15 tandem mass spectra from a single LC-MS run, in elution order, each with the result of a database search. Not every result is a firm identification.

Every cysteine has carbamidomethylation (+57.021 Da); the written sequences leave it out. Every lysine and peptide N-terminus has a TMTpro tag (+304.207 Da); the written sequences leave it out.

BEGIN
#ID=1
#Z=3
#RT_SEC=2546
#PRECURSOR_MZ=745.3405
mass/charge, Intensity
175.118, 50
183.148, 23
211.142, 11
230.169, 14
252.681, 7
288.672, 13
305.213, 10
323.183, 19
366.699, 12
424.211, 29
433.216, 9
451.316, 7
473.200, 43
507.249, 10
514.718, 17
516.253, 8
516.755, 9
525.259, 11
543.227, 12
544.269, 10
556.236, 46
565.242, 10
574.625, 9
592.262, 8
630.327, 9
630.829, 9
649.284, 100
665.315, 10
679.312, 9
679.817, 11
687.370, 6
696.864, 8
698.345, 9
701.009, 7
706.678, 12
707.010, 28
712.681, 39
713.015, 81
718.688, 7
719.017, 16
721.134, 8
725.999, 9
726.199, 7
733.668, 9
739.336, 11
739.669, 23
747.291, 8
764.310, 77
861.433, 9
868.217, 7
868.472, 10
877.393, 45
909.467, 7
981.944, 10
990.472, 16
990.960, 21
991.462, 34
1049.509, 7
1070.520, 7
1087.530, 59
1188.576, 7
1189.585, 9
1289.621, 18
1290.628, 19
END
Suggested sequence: RDS[Phospho]SDTTPLLN[Deamidated]GSSQDR
Posterior probability: 0.90
Alternatives: none in contention
Mods: phosphorylation on S3 and deamidation on N11 | Elemental formula: C80[13C]7H146N25[15N]2O39P | Calculated monoisotopic mass: 2233.0184 Da | Bonds covered: 10 of 16
Peak annotations:
- y1, 175.12
- PL-CO internal, 183.15
- PL internal, 211.14
- b2++, 288.67
- cleaved tag, 305.21
- b3-H3PO4++, 323.18
- b4-H3PO4++, 366.70
- b5-H3PO4++, 424.21
- b5++, 473.20
- b6-H2O++, 514.72
- b7-H3PO4++, 525.26
- y10++, 544.27
- b7-H2O++, 565.24
- y5, 592.26
- b9-H3PO4++, 630.33
- b9-H3PO4++ 13C, 630.83
- y6, 649.28
- b9++, 679.31
- b9++ 13C, 679.82
- precursor-H3PO4+++, 712.68
- precursor-H3PO4+++ 13C, 713.02
- precursor-H2O+++, 739.34
- precursor-NH3+++, 739.67
- y7-NH3, 747.29
- y7, 764.31
- y8, 877.39
- y9, 990.47
- b7-H3PO4, 1049.51
- y10, 1087.53
- y11, 1188.58
- y11 13C, 1189.59
- y12, 1289.62
- y12 13C, 1290.63

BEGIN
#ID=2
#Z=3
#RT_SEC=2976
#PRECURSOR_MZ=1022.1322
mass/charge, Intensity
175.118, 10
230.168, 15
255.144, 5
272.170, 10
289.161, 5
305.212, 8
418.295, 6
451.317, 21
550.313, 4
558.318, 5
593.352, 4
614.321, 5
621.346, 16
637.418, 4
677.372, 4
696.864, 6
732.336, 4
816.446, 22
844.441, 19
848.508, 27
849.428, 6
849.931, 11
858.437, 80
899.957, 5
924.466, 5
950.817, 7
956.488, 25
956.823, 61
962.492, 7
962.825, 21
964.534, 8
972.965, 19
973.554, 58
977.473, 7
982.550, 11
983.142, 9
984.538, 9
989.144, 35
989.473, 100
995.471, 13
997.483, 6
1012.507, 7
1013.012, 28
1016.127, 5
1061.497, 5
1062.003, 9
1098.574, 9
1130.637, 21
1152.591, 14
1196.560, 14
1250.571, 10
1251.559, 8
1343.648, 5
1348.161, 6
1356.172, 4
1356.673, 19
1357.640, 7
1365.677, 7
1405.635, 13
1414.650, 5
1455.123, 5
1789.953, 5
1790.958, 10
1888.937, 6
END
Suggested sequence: TSGAPGS[Phospho]PQT[Phospho]PPERHDSGGSLPLTPR picked at isotope +1
Posterior probability: 0.85
Alternatives: TSGAPGS[Phospho]PQ[Deamidated]T[Phospho]PPERHDSGGSLPLTPR (confidence 0.05)
Mods: phosphorylation on S7 and phosphorylation on T10 | Elemental formula: C117[13C]7H202N36[15N]2O48P2 | Calculated monoisotopic mass: 3062.4184 Da | Bonds covered: 8 of 25
Peak annotations under the best match:
- y1, 175.12
- y2-NH3, 255.14
- y2, 272.17
- cleaved tag, 305.21
- b3, 550.31
- a4, 593.35
- b4, 621.35
- y13++, 696.86
- PPERHD internal, 732.34
- b7-H3PO4, 844.44
- y16-H2O++, 849.43
- y16-NH3++, 849.93
- y16++, 858.44
- y17-H3PO4++, 899.96
- y10, 984.54
- precursor-H3PO4+++, 989.14
- precursor-H3PO4+++ 13C, 989.47
- y19-H3PO4++, 1012.51
- y19-H3PO4++ 13C, 1013.01
- precursor-NH3+++, 1016.13
- y19++, 1061.50
- y19++ 13C, 1062.00
- b10-H3PO4, 1250.57

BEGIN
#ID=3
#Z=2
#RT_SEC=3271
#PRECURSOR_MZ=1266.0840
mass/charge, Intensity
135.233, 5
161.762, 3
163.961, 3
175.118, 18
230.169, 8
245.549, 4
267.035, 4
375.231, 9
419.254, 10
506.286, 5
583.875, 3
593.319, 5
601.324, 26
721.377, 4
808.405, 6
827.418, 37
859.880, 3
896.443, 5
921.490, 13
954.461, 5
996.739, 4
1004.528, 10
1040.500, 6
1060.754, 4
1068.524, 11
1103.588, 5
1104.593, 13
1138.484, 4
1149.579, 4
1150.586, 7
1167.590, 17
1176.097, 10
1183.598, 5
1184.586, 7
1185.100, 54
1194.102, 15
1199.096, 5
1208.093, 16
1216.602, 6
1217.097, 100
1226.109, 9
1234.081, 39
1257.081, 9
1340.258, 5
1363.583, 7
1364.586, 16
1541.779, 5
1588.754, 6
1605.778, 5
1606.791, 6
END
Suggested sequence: NSSQSLM[Oxidation]VPQSGS[Phospho]PEPESIR picked at isotope +1
Posterior probability: 0.98
Alternatives: none in contention
Mods: oxidation on M7 and phosphorylation on S13 | Elemental formula: C95[13C]7H170N27[15N]2O41PS | Calculated monoisotopic mass: 2529.1743 Da | Bonds covered: 12 of 19
Peak annotations:
- y1, 175.12
- y3, 375.23
- b1, 419.25
- b2, 506.29
- b3, 593.32
- y5, 601.32
- b4, 721.38
- b5, 808.41
- y7, 827.42
- y8-H3PO4, 896.44
- b6, 921.49
- b7-CH4SO, 1004.53
- y10-H3PO4, 1040.50
- b7, 1068.52
- b8-CH4SO, 1103.59
- b8-CH4SO 13C, 1104.59
- b8-H2O, 1149.58
- b8-H2O 13C, 1150.59
- b8, 1167.59
- precursor-H3PO4++, 1216.60
- precursor-H3PO4++ 13C, 1217.10
- precursor-NH3++, 1257.08
- y12, 1363.58
- y12 13C, 1364.59
- b13-H3PO4, 1605.78
- b13-H3PO4 13C, 1606.79

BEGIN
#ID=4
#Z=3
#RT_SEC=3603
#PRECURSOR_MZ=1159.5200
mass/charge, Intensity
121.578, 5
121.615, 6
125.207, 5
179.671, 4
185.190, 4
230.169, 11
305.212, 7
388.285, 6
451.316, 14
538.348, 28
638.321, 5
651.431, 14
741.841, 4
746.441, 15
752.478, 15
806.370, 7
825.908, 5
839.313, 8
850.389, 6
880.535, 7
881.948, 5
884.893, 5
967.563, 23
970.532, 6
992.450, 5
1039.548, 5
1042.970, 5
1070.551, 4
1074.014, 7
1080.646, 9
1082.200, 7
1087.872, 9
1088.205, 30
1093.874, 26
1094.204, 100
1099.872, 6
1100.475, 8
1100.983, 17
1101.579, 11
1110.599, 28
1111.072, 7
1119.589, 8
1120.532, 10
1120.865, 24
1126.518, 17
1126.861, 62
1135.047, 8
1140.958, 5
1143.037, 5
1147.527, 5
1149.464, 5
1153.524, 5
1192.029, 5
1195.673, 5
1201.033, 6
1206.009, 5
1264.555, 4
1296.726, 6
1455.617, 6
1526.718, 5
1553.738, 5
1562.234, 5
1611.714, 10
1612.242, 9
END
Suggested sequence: GLRDSHS[Phospho]S[Phospho]EEDEASSQTDLSQTISK picked at isotope +1
Posterior probability: 0.25
Alternatives: GLRDSHS[Phospho]SEEDEAS[Phospho]SQTDLSQTISK picked at isotope +1 (confidence 0.25); GLRDSHS[Phospho]SEEDEASS[Phospho]QTDLSQTISK picked at isotope +1 (confidence 0.20); GLRDSHSS[Phospho]EEDEAS[Phospho]SQTDLSQTISK picked at isotope +1 (confidence 0.10)
Peak annotations under the best match:
- cleaved tag, 305.21
- y1, 451.32
- y2, 538.35
- y3, 651.43
- b4, 746.44
- y4, 752.48
- b11++, 839.31
- y5, 880.54
- y6, 967.56
- b6, 970.53
- b7-H3PO4, 1039.55
- y7, 1080.65
- precursor-H3PO4+++, 1126.52
- precursor-H3PO4+++ 13C, 1126.86
- b18-H3PO4++, 1149.46
- precursor-NH3+++, 1153.52
- y8, 1195.67
- b19-H3PO4++, 1206.01
- y9, 1296.73

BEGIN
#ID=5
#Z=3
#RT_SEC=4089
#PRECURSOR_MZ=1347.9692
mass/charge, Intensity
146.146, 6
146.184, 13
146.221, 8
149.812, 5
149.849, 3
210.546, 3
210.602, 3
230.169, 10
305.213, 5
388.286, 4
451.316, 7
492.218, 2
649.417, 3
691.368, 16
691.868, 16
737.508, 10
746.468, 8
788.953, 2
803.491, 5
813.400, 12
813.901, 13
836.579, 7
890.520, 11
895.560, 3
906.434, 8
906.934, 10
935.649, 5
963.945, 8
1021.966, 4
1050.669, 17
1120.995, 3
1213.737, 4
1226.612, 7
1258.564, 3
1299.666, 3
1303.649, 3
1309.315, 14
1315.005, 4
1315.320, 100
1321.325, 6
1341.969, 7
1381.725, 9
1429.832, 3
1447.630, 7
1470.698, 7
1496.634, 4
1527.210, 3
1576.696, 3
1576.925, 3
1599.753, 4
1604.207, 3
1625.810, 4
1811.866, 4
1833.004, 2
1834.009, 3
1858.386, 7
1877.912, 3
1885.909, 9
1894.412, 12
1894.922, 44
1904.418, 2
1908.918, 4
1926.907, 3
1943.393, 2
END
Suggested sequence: KVVDYSQFQES[Phospho]DDADEDYGRDSGPPTK picked at isotope +1
Posterior probability: 0.50
Alternatives: KVVDYS[Phospho]QFQESDDADEDYGRDSGPPTK picked at isotope +1 (confidence 0.30); KVVDYSQ[Deamidated]FQES[Phospho]DDADEDYGRDSGPPTK (confidence 0.15)
Peak annotations under the best match:
- cleaved tag, 305.21
- y1, 451.32
- DYGR internal, 492.22
- y3, 649.42
- y10++, 691.37
- y10++ 13C, 691.87
- b1, 737.51
- y4, 746.47
- y5, 803.49
- y12++, 813.40
- y12++ 13C, 813.90
- b2, 836.58
- y6, 890.52
- y14++, 906.43
- y14++ 13C, 906.93
- b3, 935.65
- y15++, 963.95
- b4, 1050.67
- b5, 1213.74
- precursor-NH3+++, 1341.97
- y10, 1381.73
- b21-H3PO4++, 1527.21
- y12, 1625.81
- y14, 1811.87
- b10, 1833.00
- b10 13C, 1834.01
- y15, 1926.91

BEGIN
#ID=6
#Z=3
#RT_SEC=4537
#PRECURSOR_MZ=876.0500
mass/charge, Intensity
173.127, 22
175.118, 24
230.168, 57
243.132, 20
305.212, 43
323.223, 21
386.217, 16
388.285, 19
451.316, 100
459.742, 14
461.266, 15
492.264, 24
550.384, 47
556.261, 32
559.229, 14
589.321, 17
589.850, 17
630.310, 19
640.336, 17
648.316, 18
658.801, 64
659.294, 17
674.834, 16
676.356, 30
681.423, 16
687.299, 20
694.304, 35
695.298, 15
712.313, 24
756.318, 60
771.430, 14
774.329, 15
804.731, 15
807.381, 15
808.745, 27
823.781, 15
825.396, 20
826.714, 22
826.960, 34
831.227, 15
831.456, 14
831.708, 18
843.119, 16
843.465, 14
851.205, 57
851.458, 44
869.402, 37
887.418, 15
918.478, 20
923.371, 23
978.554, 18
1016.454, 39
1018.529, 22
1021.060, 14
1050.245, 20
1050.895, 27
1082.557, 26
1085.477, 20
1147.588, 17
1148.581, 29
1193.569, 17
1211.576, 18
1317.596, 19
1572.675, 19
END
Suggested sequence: S[Phospho]SAGSLESNVEGSIISS[Phospho]PHM[Oxidation]R picked at isotope +1
Posterior probability: 0.60
Alternatives: SS[Phospho]AGSLESNVEGSIISS[Phospho]PHM[Oxidation]R picked at isotope +1 (confidence 0.30)
Peak annotations under the best match:
- y1, 175.12
- cleaved tag, 305.21
- b2-H3PO4, 461.27
- y4-CH4SO, 492.26
- y4, 556.26
- b4-H3PO4, 589.32
- b5-H3PO4, 676.36
- b4, 687.30
- y6-H3PO4, 712.31
- b5-H2O, 756.32
- b5, 774.33
- y7-H3PO4, 825.40
- b6-H2O, 869.40
- b6, 887.42
- b7-H3PO4, 918.48
- y7, 923.37
- b7, 1016.45
- b8-H2O, 1085.48
- y11-H3PO4, 1211.58
- b13-NH3, 1572.68

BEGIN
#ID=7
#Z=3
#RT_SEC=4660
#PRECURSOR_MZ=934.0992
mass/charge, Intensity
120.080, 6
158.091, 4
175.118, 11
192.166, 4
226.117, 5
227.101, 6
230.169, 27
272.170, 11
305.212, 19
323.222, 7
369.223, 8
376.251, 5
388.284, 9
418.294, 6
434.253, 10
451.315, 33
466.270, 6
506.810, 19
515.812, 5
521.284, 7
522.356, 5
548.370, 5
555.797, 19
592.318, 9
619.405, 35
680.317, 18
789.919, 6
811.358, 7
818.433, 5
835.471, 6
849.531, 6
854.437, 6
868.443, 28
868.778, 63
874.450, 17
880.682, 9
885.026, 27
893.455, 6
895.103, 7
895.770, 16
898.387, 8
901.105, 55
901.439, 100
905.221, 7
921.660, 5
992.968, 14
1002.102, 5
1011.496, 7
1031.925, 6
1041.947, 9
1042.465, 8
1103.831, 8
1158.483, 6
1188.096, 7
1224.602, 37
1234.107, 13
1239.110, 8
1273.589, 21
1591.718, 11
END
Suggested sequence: EMDMSPEEVVAS[Phospho]PRAS[Phospho]PAK picked at isotope +1
Posterior probability: 0.85
Alternatives: none in contention
Mods: phosphorylation on S12 and phosphorylation on S16 | Elemental formula: C100[13C]14H191N25[15N]4O43P2S2 | Calculated monoisotopic mass: 2798.2918 Da | Bonds covered: 8 of 18
Peak annotations:
- cleaved tag, 305.21
- b1, 434.25
- y1, 451.32
- y7-H3PO4++, 506.81
- y2, 522.36
- y7++, 555.80
- y3, 619.41
- b3, 680.32
- b4, 811.36
- b5, 898.39
- precursor-H3PO4+++, 901.11
- precursor-H3PO4+++ 13C, 901.44
- y16-H3PO4++, 1011.50
- b16-H3PO4++, 1041.95
- b12-H3PO4, 1591.72

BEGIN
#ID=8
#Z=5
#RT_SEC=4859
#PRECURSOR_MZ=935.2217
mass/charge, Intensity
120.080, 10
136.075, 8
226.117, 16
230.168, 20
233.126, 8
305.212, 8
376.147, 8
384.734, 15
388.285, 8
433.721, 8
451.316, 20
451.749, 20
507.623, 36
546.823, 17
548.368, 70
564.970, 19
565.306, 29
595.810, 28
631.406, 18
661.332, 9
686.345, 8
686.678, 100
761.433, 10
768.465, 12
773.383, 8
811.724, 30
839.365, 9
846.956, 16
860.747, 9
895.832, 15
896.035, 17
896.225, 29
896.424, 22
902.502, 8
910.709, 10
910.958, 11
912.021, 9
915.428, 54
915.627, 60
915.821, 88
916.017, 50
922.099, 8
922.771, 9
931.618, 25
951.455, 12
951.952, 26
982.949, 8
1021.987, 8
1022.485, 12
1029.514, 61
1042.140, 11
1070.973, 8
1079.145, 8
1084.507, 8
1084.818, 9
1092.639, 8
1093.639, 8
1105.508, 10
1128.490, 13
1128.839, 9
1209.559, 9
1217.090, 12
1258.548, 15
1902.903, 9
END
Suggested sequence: TRQPDAKDGDSYDPYDFS[Phospho]DTEEEMPQVHT[Phospho]PK picked at isotope +1
Posterior probability: 0.45
Alternatives: TRQPDAKDGDSYDPYDFSDT[Phospho]EEEMPQVHT[Phospho]PK picked at isotope +1 (confidence 0.40)
Peak annotations under the best match:
- immonium F, 120.08
- immonium Y, 136.08
- QP internal, 226.12
- cleaved tag, 305.21
- YDP internal, 376.15
- y4-H3PO4++, 384.73
- y4++, 433.72
- y1, 451.32
- b5++, 451.75
- b8+++, 507.62
- y7-H3PO4++, 546.82
- y2, 548.37
- b10+++, 564.97
- b10+++ 13C, 565.31
- y7++, 595.81
- y3-H3PO4, 631.41
- y8++, 661.33
- b13+++, 686.68
- y4-H3PO4, 768.47
- b15+++, 773.38
- b16+++, 811.72
- b10++, 846.96
- b17+++, 860.75
- b5, 902.50
- precursor-H3PO4^5, 915.43
- precursor-H3PO4^5 13C, 915.63
- precursor-H3PO4^5 13C2, 915.82
- precursor-H3PO4^5 13C3, 916.02
- precursor-NH3^5, 931.62
- b13++, 1029.51
- y15-H3PO4++, 1070.97
- y7-H3PO4, 1092.64
- y7-H3PO4 13C, 1093.64
- y16-H3PO4++, 1128.49
- b16++, 1217.09
- y18-H3PO4++, 1258.55

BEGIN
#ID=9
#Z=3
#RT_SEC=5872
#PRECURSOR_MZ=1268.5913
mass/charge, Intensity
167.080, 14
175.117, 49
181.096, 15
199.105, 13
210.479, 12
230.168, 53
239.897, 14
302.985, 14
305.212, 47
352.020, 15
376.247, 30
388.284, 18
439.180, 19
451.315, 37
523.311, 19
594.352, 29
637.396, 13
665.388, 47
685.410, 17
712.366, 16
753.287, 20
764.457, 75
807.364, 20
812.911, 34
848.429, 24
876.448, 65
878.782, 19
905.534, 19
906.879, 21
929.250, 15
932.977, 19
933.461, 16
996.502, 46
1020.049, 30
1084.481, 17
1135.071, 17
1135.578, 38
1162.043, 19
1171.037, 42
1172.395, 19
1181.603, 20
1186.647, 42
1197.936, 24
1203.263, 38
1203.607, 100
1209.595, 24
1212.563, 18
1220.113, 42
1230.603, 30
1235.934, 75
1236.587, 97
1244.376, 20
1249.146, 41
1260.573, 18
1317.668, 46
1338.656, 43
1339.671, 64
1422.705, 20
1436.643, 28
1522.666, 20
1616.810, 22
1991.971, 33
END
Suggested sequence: AFAAVPTSHPPEDAPAQPPT[Phospho]PGPAAS[Phospho]PEQLSFR picked at isotope +1
Posterior probability: 0.90
Alternatives: none in contention
Mods: phosphorylation on T20 and phosphorylation on S26 | Elemental formula: C158[13C]7H251N41[15N]2O56P2 | Calculated monoisotopic mass: 3801.7766 Da | Bonds covered: 12 of 32
Peak annotations:
- y1, 175.12
- cleaved tag, 305.21
- b1, 376.25
- PPED internal, 439.18
- b2, 523.31
- b3, 594.35
- a4, 637.40
- b4, 665.39
- b5, 764.46
- b13++, 812.91
- b14++, 848.43
- y7, 876.45
- b17++, 996.50
- b20-H3PO4++, 1135.07
- b20-H3PO4++ 13C, 1135.58
- b9, 1186.65
- y13-H3PO4, 1338.66
- y13-H3PO4 13C, 1339.67
- y13, 1436.64

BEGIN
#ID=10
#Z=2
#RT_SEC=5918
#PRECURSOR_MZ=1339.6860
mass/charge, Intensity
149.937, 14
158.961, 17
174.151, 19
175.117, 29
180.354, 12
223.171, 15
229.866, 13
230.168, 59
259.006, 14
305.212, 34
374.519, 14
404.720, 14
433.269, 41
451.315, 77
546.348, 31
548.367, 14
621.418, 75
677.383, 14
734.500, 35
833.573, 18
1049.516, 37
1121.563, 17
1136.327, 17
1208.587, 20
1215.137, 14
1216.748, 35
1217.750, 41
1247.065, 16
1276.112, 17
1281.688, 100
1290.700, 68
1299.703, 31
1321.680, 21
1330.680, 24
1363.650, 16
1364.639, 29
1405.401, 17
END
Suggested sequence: QLMEQDASSS[Phospho]PSAQVIGLK picked at isotope +1
Posterior probability: 0.55
Alternatives: QLMEQDAS[Phospho]SSPSAQVIGLK picked at isotope +1 (confidence 0.20); QLMEQDASS[Phospho]SPSAQVIGLK picked at isotope +1 (confidence 0.15)
Peak annotations under the best match:
- cleaved tag, 305.21
- b1, 433.27
- y1, 451.32
- b2, 546.35
- y3, 621.42
- b3, 677.38
- y4, 734.50
- y5, 833.57
- b6, 1049.52
- y9, 1216.75
- y9 13C, 1217.75

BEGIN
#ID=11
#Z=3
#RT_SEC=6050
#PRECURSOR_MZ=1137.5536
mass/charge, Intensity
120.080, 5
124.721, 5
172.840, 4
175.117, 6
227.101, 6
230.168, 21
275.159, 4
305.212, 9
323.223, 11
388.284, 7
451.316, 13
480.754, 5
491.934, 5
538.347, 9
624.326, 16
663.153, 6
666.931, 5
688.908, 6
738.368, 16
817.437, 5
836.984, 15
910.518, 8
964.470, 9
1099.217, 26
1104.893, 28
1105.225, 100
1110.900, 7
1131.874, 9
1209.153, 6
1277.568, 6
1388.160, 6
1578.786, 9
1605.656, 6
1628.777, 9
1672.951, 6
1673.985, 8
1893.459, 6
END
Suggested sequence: GFDNPEENS[Phospho]SEFPVTFKEESK picked at isotope +1
Posterior probability: 0.45
Alternatives: GFDNPEENSS[Phospho]EFPVTFKEESK picked at isotope +1 (confidence 0.35); GFDNPEEN[Deamidated]S[Phospho]SEFPVTFKEESK (confidence 0.05)
Peak annotations under the best match:
- immonium F, 120.08
- cleaved tag, 305.21
- y1, 451.32
- y2, 538.35
- b3, 624.33
- b4, 738.37
- y9++, 836.98
- y10++, 910.52
- b6, 964.47
- y9, 1672.95

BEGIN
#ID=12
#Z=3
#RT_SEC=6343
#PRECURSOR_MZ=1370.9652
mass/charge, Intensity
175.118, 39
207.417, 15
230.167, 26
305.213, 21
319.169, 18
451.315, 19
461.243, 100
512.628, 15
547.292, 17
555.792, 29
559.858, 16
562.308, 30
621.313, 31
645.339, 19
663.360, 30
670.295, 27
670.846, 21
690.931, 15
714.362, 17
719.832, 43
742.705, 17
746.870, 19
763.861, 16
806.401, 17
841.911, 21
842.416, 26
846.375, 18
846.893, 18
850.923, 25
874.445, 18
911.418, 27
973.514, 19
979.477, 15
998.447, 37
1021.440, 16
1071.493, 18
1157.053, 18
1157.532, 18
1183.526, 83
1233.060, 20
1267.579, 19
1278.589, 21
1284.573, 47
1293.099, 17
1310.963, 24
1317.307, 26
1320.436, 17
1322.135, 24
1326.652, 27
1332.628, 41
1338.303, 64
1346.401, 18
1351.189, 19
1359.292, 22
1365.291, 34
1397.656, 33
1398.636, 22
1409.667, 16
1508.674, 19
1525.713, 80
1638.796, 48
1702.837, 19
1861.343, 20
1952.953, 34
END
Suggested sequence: S[Phospho]TSTPNVHMVSTTAPM[Oxidation]DSNLIQLTGQSFSTDAAGSR picked at isotope +1
Posterior probability: 0.55
Alternatives: STST[Phospho]PNVHMVSTTAPM[Oxidation]DSNLIQLTGQSFSTDAAGSR picked at isotope +1 (confidence 0.20); STS[Phospho]TPNVHMVSTTAPM[Oxidation]DSNLIQLTGQSFSTDAAGSR picked at isotope +1 (confidence 0.15)
Peak annotations under the best match:
- y1, 175.12
- cleaved tag, 305.21
- y3, 319.17
- y5, 461.24
- b8-H3PO4++, 555.79
- b3-H3PO4, 562.31
- b9-H3PO4++, 621.31
- b4-H3PO4, 663.36
- b9++, 670.30
- b10-H3PO4++, 670.85
- b11-H3PO4++, 714.36
- b10++, 719.83
- b14-H3PO4++, 850.92
- b6-H3PO4, 874.45
- y9, 911.42
- b7-H3PO4, 973.51
- y10, 998.45
- b7, 1071.49
- y12, 1183.53
- y13, 1284.57
- b21++, 1293.10
- y14, 1397.66
- b11-NH3, 1508.67
- y16, 1638.80
- y19, 1952.95

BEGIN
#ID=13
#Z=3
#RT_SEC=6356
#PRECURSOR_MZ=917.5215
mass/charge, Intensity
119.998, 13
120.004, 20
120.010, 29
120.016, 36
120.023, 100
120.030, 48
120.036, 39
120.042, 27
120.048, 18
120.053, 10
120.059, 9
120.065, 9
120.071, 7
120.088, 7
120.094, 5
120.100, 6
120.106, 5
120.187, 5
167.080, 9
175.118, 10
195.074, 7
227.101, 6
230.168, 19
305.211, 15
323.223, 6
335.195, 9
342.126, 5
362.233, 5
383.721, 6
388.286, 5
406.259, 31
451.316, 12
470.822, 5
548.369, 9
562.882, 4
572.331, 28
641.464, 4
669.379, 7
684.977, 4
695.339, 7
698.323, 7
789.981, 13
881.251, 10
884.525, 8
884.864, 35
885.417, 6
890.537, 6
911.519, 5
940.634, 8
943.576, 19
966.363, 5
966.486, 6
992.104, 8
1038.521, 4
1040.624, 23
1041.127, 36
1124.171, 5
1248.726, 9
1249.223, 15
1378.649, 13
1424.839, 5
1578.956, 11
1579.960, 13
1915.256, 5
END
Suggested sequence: TPS[Phospho]PPPPIPEDIALGKK picked at isotope +1
Posterior probability: 0.99
Alternatives: none in contention
Mods: phosphorylation on S3 | Elemental formula: C105[13C]21H209N22[15N]6O36P | Calculated monoisotopic mass: 2748.5649 Da | Bonds covered: 8 of 16
Peak annotations:
- cleaved tag, 305.21
- PED internal, 342.13
- b1, 406.26
- y1, 451.32
- y3++, 470.82
- y5++, 562.88
- b3-H3PO4, 572.33
- b4-H3PO4, 669.38
- y9++, 789.98
- precursor-H3PO4+++, 884.53
- precursor-H3PO4+++ 13C, 884.86
- precursor-NH3+++, 911.52
- y3, 940.63
- y12++, 943.58
- y13++, 992.10
- y14++, 1040.62
- y14++ 13C, 1041.13
- y9, 1578.96
- y9 13C, 1579.96

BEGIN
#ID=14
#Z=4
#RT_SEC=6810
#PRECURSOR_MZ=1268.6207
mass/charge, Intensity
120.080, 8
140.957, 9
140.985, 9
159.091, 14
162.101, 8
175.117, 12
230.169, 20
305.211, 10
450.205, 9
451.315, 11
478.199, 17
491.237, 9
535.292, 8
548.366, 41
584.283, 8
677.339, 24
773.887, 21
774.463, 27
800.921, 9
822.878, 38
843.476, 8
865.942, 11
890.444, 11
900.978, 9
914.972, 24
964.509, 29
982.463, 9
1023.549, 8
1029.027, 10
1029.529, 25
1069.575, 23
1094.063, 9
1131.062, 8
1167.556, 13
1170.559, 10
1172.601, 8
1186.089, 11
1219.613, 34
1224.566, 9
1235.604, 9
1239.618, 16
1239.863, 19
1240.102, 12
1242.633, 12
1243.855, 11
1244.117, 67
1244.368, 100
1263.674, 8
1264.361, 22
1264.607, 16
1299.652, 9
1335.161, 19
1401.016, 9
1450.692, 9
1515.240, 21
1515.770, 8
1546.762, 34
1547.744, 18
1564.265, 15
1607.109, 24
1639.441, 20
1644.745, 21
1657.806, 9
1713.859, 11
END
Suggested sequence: EQDGFTGKEEVVEQGELNATEEVWIPGEGHPES[Phospho]PEPK picked at isotope +1
Posterior probability: 0.98
Alternatives: none in contention
Mods: phosphorylation on S33 | Elemental formula: C201[13C]21H341N48[15N]6O78P | Calculated monoisotopic mass: 5069.4641 Da | Bonds covered: 16 of 36
Peak annotations:
- immonium F, 120.08
- immonium W, 159.09
- cleaved tag, 305.21
- y1, 451.32
- PGEGH internal, 478.20
- y7-H3PO4++, 535.29
- y2, 548.37
- y7++, 584.28
- b3, 677.34
- y12-H3PO4++, 773.89
- y4, 774.46
- b9++, 800.92
- y12++, 822.88
- y5-H3PO4, 843.48
- b11++, 914.97
- b12++, 964.51
- b6, 982.46
- b13++, 1029.03
- b13++ 13C, 1029.53
- y7-H3PO4, 1069.58
- y7, 1167.56
- b16++, 1186.09
- b17++, 1242.63
- precursor-H3PO4++++, 1243.86
- precursor-H3PO4++++ 13C, 1244.12
- precursor-H3PO4++++ 13C2, 1244.37
- y9-H3PO4, 1263.67
- b18++, 1299.65
- b19++, 1335.16
- y12-H3PO4, 1546.76
- b23++, 1564.27
- y12, 1644.75
- b25++, 1713.86

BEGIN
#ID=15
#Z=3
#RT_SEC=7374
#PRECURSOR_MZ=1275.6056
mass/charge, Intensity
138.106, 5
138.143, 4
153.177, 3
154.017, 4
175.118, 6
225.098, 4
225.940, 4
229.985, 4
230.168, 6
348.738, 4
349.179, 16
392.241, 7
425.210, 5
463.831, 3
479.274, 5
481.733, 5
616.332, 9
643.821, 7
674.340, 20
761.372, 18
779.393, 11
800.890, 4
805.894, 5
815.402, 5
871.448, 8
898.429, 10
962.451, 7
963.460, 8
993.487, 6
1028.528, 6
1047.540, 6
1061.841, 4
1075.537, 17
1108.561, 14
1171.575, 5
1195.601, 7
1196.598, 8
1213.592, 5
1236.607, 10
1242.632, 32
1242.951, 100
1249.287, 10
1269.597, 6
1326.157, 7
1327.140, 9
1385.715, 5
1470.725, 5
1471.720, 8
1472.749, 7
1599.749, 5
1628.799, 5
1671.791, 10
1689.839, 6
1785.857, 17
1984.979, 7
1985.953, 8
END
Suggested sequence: SSHYGGS[Phospho]LPNVN[Deamidated]QIGSGLAEFQSPLHSPLDSSR picked at isotope +1
Posterior probability: 0.35
Alternatives: SSHYGGS[Phospho]LPNVNQ[Deamidated]IGSGLAEFQSPLHSPLDSSR picked at isotope +1 (confidence 0.25); SSHYGGS[Phospho]LPNVNQIGSGLAEFQSPLHSPLDSSR picked at isotope +2 (confidence 0.20)
Peak annotations under the best match:
- y1, 175.12
- SH internal, 225.10
- y3, 349.18
- b1, 392.24
- b2, 479.27
- b7-H3PO4++, 481.73
- b3, 616.33
- b10-H3PO4++, 643.82
- y6, 674.34
- y7, 761.37
- b4, 779.39
- b14-H3PO4++, 871.45
- y8, 898.43
- b7-H3PO4, 962.45
- b7-H3PO4 13C, 963.46
- y9-H2O, 993.49
- b18-H3PO4++, 1028.53
- b8-H3PO4, 1075.54
- y10, 1108.56
- y11, 1195.60
- y11 13C, 1196.60
- precursor-NH3+++, 1269.60
- y25++, 1326.16
- b11-H3PO4, 1385.72
- y13, 1470.73
- y13 13C, 1471.72
- y14, 1599.75
- b13-H3PO4, 1628.80
- b29-H2O++, 1671.79
- y19, 1984.98

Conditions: The study covers Homo sapiens and Bos taurus. Tryptic digests labelled with TMTpro, quenched/treated with Tris, hydroxylamine or methylamine (or methanol, ammonium hydroxide for protein mix, 3 h); channels pooled and phosphopeptides enriched with magnetic Zr IMAC beads; LC-MS/MS on Orbitrap Ascend. The sample: strain: Expi293; material: cell line tryptic peptides; treatment: pooled quench conditions; extract: phosphopeptide enriched (Zr IMAC); pooled channels: Tris, hydroxylamine, methylamine quench. The protease used was trypsin. These are HCD spectra acquired on Orbitrap Ascend.